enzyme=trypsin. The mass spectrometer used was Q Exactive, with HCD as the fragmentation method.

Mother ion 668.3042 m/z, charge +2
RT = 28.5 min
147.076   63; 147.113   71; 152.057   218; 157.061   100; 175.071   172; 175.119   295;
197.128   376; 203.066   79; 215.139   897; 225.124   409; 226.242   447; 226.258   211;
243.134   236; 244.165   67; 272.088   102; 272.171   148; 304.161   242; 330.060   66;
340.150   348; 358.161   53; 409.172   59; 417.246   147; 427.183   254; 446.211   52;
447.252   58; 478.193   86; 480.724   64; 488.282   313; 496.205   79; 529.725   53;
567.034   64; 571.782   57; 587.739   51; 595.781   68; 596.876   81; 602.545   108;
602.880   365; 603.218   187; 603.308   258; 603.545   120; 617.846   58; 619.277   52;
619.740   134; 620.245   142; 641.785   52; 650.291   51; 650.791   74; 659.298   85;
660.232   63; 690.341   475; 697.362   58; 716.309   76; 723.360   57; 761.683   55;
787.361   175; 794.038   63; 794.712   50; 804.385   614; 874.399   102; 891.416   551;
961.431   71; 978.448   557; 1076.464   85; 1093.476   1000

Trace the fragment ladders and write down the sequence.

Neutral mass 1334.594 Da (precursor m/z 668.3042, 2+).

y ladder as read from the C-terminus, with water plus a proton (19.018) as the base:
y1 175.119: +156.101 = R
y2 304.161: +129.042 = E
y3 417.246: +113.085 = L/I
y4 488.282: +71.036 = A
y5 603.308: +115.026 = D
y6 690.341: +87.033 = S
y7 804.385: +114.044 = N
y8 891.416: +87.031 = S
y9 978.448: +87.032 = S
y10 1093.476: +115.028 = D
Intact peptide (MH+) less the final y ion: 242.13 = a gap, perhaps E + L/I, or K + N

b ions read from the N-terminal end; the starting point is a proton (1.007):
b2 243.134: +242.127 = a gap, perhaps E + L/I, or K + N
b3 358.161: +115.027 = D

These steps get as far as {242.127}DSSNSDALER, leaving the gaps open. L is written for L/I.

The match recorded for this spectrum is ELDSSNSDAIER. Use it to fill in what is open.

242.127 = EL (calculated 242.127)
The peptide's calculated mass is 1334.595 Da.

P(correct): 99%
Peak labels:
* 147.076 = int. SS-CO
* 157.061 = int. SS-H2O
* 175.071 = int. SS
* 175.119 = y1
* 203.066 = int. DS
* 215.139 = a2
* 225.124 = b2-H2O
* 243.134 = b2
* 304.161 = y2
* 340.150 = b3-H2O
* 358.161 = b3
* 417.246 = y3
* 427.183 = b4-H2O
* 446.211 = y8^2+
* 480.724 = y9-H2O^2+
* 488.282 = y4
* 603.308 = y5
* 659.298 = precursor-H2O^2+
* 690.341 = y6
* 787.361 = y7-NH3
* 804.385 = y7
* 891.416 = y8
* 978.448 = y9
* 1093.476 = y10